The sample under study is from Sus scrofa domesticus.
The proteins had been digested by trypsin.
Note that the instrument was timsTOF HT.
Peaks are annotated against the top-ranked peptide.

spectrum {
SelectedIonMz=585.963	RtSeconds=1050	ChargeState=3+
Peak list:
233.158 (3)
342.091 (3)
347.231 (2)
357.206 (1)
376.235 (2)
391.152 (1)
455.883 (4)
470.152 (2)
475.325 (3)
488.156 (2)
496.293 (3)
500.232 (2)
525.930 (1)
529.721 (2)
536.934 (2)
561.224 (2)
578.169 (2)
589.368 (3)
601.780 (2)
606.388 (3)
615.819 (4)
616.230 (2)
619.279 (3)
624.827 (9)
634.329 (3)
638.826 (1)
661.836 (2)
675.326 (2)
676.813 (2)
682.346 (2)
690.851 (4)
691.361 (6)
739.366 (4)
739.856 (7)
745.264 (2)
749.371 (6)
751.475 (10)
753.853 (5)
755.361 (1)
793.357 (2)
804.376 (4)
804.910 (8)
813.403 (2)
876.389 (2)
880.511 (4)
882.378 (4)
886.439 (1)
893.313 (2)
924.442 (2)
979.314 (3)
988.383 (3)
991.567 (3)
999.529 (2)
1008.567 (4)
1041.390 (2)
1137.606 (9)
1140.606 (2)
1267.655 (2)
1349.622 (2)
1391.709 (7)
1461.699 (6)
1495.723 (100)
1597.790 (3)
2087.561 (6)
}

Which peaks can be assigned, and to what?
347.23 y3 +TVK
475.33 y4 +K
751.48 y6 +YI
376.24 y6++
880.51 y7 +E
1008.57 y8 +Q
1137.61 y9 +E
690.85 y11++ +NE
1495.72 y12 +D
804.91 y13++ +I
619.28 b5
876.39 b7 +EQ
624.83 y10-H2O++
682.35 y11-NH3++
739.37 y12-H2O++
739.86 y12-NH3++
988.38 b8-NH3

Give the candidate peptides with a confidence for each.
FIDNEEQEYIKTVK
How sure: almost certain, 99%

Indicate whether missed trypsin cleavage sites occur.
1 missed, following K11.

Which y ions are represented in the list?
y3, y4, y6, y7, y8, y9, y11, y12 and y13.

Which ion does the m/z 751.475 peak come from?
mz=751.475; ion=y6; description=the last 6 residues (YIKTVK), charge 1+